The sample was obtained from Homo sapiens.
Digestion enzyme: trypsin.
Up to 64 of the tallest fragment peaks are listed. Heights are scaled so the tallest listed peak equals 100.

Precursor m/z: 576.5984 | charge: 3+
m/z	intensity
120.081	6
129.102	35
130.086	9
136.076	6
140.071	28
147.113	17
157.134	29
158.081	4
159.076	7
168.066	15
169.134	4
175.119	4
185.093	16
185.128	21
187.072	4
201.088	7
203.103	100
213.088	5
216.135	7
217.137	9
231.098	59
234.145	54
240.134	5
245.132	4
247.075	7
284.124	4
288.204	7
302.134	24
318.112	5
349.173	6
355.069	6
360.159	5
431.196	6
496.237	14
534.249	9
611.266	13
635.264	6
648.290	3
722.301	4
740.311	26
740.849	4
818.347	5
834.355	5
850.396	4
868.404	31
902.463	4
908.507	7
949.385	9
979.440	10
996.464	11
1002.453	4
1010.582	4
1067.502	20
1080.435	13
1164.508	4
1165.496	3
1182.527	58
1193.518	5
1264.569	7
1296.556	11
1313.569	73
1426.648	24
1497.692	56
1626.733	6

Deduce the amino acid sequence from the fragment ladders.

With m/z 576.5984 and charge 3+, the precursor has a neutral mass of 1726.773 Da.

y ladder from the C-terminus, baseline water + proton = 19.018:
y1 147.113: +128.095 = K
y2 234.145: +87.032 = S
y3 349.173: +115.028 = a gap consistent with D
y4 496.237: +147.064 = F
y5 611.266: +115.029 = D
y6 740.311: +129.045 = E
y7 868.404: +128.093 = K
y8 996.464: +128.060 = Q
y9 1067.502: +71.038 = A
y10 1182.527: +115.025 = D
y11 1313.569: +131.042 = M
y12 1426.648: +113.079 = L/I
y13 1497.692: +71.044 = A
y14 1626.733: +129.041 = E
Subtract the last y ion from the whole peptide (MH+): 101.05 = T

b ladder from the N-terminus, baseline proton = 1.007:
b2 231.098: +230.091 = tentatively E + T, or M + V, order unknown
b3 302.134: +71.036 = A

That gives TEALMDAQKEDF[gap 115.028]SK; these steps do not settle the rest. Mass does not tell L from I, so L stands for either.

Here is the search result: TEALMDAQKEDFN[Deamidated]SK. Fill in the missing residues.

The gap of 115.028 is N[Deamidated], calculated 115.027.
The whole peptide comes to 1726.772 Da, against 1726.773 measured.

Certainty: very strong
Identified fragments: [(147.113, "y(1)"), (234.145, "y(2)"), (349.173, "y(3)"), (496.237, "y(4)"), (611.266, "y(5)"), (740.311, "y(6)"), (868.404, "y(7)"), (996.464, "y(8)"), (1067.502, "y(9)"), (534.249, "y(9) 2+"), (1182.527, "y(10)"), (1313.569, "y(11)"), (1426.648, "y(12)"), (1497.692, "y(13)"), (1626.733, "y(14)"), (231.098, "b(2)"), (302.134, "b(3)"), (129.102, "y(1)-H2O"), (130.086, "y(1)-NH3"), (216.135, "y(2)-H2O"), (722.301, "y(6)-H2O"), (850.396, "y(7)-H2O"), (979.440, "y(8)-NH3"), (1164.508, "y(10)-H2O"), (1165.496, "y(10)-NH3"), (213.088, "b(2)-H2O"), (284.124, "b(3)-H2O"), (203.103, "a(2)"), (157.134, "internal-AL-CO"), (159.076, "internal-DA-CO"), (185.128, "internal-AL"), (187.072, "internal-DA"), (201.088, "internal-EA"), (217.137, "internal-LM-CO"), (245.132, "internal-LM"), (247.075, "internal-MD"), (318.112, "internal-MDA"), (360.159, "internal-LMD"), (431.196, "internal-ALMD"), (120.081, "imm. F")]